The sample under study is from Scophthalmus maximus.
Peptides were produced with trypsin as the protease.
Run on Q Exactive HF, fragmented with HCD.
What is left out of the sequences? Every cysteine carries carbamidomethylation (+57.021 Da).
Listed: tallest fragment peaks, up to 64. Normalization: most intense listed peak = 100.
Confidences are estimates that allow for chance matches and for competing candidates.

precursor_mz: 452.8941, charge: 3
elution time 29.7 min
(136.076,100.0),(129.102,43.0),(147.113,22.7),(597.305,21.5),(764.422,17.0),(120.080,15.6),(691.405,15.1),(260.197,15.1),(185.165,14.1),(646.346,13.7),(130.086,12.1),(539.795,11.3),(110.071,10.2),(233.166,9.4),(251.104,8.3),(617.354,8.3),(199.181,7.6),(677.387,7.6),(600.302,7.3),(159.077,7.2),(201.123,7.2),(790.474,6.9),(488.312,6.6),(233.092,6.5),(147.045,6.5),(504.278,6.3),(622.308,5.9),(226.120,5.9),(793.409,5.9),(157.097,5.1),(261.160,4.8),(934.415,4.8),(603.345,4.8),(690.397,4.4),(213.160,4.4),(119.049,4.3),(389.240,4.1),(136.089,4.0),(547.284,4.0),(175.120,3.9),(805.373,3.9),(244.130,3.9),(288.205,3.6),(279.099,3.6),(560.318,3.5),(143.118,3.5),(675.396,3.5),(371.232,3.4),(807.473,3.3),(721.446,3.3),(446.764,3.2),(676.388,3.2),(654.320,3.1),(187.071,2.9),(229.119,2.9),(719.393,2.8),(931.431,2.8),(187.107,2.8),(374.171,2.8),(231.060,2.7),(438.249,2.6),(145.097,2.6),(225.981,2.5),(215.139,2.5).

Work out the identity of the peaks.
120.08 Imm-F
129.10 y1-H2O
130.09 y1-NH3
136.08 Imm-Y
147.11 y1
159.08 DA-CO internal
187.07 DA internal
201.12 EV-CO internal
229.12 EV internal
244.13 DK internal
251.10 a2
260.20 y2
279.10 b2
371.23 y3-H2O
389.24 y3
438.25 y7-NH3^2+
446.76 y7^2+
488.31 y4
504.28 y8^2+
539.80 y9^2+
597.31 y10^2+
617.35 y5
764.42 y6

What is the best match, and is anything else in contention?
* YDADKFEVELK: 0.99